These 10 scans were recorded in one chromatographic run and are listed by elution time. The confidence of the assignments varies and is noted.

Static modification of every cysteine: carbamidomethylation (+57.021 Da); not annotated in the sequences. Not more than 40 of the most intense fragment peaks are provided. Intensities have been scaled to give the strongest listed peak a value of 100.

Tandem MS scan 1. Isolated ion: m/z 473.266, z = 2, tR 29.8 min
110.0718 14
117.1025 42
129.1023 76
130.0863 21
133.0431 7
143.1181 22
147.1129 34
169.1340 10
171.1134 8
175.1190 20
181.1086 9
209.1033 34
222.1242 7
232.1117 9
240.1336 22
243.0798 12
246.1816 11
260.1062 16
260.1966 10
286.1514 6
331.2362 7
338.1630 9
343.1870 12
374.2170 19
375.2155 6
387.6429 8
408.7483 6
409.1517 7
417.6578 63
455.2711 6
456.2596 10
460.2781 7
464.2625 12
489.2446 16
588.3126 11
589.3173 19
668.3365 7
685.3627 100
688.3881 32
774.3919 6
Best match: EKVEEALK (confidence 0.90)
Chemical formula: C41H72N10O15
What each peak is:
129.10  y1-H2O
130.09  y1-NH3
147.11  y1
240.13  b2-H2O
260.20  y2
331.24  y3
408.75  y7²⁺
460.28  y4
464.26  p-H2O²⁺
589.32  y5
668.34  b6-H2O
688.39  y6

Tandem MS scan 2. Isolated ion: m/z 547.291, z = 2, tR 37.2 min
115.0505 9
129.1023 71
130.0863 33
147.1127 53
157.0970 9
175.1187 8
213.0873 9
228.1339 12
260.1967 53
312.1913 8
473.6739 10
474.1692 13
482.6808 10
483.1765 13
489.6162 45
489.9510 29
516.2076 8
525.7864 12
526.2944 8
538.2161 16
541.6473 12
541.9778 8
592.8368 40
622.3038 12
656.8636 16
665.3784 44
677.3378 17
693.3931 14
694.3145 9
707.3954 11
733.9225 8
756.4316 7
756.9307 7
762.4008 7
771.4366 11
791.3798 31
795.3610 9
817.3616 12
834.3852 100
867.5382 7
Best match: [+43.0058]-NPRPNPDIK (confidence 0.30)
What each peak is:
129.10  y1-H2O
130.09  y1-NH3
147.11  y1
260.20  y2
622.30  b5
677.34  int(PRPNPD)
817.36  b7-NH3
834.39  b7

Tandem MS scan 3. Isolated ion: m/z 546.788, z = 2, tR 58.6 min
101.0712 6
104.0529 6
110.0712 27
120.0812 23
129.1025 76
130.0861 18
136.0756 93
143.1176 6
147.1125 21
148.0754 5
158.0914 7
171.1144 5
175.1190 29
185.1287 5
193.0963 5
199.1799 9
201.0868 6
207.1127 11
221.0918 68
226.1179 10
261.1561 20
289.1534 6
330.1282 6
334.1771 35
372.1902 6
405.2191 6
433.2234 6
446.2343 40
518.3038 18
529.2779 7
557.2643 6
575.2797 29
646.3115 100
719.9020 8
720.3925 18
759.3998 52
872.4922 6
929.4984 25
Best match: unknown

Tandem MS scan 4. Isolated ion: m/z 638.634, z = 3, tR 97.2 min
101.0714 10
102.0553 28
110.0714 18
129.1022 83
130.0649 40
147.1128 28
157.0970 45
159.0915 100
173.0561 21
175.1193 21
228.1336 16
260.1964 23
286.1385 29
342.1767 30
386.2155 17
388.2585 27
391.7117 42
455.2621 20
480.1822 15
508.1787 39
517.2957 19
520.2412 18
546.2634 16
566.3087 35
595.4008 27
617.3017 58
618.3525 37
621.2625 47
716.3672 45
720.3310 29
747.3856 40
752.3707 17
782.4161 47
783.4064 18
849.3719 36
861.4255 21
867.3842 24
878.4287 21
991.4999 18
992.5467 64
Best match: no reliable match

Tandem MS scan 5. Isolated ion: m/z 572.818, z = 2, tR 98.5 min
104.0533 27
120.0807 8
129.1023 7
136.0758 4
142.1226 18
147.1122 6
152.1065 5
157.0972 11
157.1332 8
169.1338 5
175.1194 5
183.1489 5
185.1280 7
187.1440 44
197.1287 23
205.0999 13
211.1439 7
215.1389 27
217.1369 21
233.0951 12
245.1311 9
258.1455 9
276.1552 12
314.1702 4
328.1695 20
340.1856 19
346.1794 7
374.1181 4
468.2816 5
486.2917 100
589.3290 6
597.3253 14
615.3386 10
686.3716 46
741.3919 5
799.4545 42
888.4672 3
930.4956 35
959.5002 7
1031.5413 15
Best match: not identified

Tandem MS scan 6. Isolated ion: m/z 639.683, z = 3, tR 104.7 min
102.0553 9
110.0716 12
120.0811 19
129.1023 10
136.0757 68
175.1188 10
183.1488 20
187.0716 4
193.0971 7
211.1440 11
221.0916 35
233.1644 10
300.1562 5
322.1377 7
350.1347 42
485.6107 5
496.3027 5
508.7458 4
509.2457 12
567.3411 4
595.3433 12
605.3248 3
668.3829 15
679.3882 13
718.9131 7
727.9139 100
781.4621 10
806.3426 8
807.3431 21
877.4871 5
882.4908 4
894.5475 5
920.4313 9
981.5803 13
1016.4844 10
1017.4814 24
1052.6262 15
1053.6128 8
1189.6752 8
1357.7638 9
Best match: no peptide assigned

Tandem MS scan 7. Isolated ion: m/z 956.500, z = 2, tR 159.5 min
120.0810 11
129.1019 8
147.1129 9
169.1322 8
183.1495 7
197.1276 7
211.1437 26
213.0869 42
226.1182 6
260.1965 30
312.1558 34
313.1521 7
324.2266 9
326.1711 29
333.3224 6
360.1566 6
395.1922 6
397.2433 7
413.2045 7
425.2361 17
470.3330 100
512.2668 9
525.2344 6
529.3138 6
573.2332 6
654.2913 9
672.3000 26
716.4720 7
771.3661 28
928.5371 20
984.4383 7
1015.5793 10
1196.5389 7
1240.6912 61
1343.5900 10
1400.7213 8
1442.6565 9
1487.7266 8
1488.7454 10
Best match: no reliable match

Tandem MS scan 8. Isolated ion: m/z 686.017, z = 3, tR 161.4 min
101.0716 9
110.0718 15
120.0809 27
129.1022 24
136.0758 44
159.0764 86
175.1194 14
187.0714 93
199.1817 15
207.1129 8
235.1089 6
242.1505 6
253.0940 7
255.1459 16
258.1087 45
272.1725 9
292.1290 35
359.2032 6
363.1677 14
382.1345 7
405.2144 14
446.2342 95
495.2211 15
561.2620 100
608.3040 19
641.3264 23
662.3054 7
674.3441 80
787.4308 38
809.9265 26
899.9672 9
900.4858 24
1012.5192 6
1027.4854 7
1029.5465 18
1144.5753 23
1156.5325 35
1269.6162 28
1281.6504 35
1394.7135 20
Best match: unassigned

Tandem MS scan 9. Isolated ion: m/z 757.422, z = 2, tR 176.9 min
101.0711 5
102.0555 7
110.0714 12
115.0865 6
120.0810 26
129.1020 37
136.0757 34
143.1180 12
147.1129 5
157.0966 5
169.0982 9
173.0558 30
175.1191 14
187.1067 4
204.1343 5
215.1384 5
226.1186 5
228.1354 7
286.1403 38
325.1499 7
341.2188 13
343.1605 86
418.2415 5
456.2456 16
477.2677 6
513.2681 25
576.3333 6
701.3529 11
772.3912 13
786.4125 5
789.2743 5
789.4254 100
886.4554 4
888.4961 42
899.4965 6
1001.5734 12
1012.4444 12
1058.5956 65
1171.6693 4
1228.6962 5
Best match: [+43.0058]-ELGIGIVPYSPIGR (confidence 0.90)
Chemical formula: C69H112N18O20
What each peak is:
102.06  imm. E
136.08  imm. Y
173.06  b1
175.12  y1
228.14  int(GIG)
286.14  b2
325.15  b3-H2O
341.22  int(LGIG)
343.16  b3
456.25  b4
513.27  b5
772.39  y7-NH3
789.43  y7
888.50  y8
1001.57  y9
1058.60  y10
1171.67  y11
1228.70  y12

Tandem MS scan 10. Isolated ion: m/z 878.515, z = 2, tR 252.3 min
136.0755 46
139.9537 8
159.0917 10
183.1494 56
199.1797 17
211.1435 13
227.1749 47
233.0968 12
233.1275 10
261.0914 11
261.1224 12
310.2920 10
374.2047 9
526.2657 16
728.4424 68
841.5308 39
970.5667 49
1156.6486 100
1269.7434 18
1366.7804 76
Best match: LLYPIWELPIMVVR[+14.0157] (confidence 0.80)
What each peak is:
136.08  imm. Y
159.09  imm. W
183.15  int(PI-CO)
199.18  a2
211.14  int(PI)
227.17  b2
233.13  int(YP-CO)
261.12  int(YP)
374.20  int(LYP)
526.27  int(PIWE)
728.44  y6
841.53  y7
970.57  y8
1156.65  y9
1269.74  y10
1366.78  y11

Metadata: Proteins were cut into peptides with trypsin. Instrument used: Q Exactive.